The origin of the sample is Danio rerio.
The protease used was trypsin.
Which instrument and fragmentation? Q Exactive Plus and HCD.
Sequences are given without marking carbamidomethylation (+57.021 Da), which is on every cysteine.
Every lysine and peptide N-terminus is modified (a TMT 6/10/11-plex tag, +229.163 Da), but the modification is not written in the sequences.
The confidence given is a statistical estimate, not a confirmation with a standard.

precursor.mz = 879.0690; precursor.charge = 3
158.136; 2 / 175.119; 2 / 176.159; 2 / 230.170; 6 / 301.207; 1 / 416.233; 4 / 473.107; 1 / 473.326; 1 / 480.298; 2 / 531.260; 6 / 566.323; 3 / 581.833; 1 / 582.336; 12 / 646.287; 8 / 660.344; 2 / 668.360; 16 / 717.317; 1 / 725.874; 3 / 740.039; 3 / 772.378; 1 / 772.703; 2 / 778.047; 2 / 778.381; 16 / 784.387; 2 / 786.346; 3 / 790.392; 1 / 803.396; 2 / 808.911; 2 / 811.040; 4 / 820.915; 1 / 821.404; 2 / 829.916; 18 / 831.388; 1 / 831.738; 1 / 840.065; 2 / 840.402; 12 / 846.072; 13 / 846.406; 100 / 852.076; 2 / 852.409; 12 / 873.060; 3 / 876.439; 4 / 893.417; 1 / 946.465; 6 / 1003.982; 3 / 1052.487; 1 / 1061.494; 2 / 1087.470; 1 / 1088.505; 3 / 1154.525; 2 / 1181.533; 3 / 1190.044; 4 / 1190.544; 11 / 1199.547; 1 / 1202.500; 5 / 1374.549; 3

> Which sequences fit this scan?
ADDDAS(+79.97)ATEDGDKKEDGE (0.95)

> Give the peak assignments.
230.170 intact tag, 301.207 b1, 416.233 b2, 531.260 b3, 582.336 y6(2+), 646.287 b4, 668.360 y8(2+), 717.317 b5, 725.874 y9(2+), 786.346 b6-98, 790.392 y10(2+), 846.406 parent-98(3+), 873.060 parent-18(3+), 876.439 y12(2+), 946.465 y14-98(2+), 1003.982 y15-98(2+), 1061.494 y16-98(2+), 1087.470 b9-98, 1202.500 b10-98, 1374.549 b12-98

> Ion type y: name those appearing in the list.
y6, y8, y9, y10 and y12.

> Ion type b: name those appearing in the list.
b1, b2, b3, b4 and b5.

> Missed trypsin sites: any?
Missed after K13 and K14; count 2.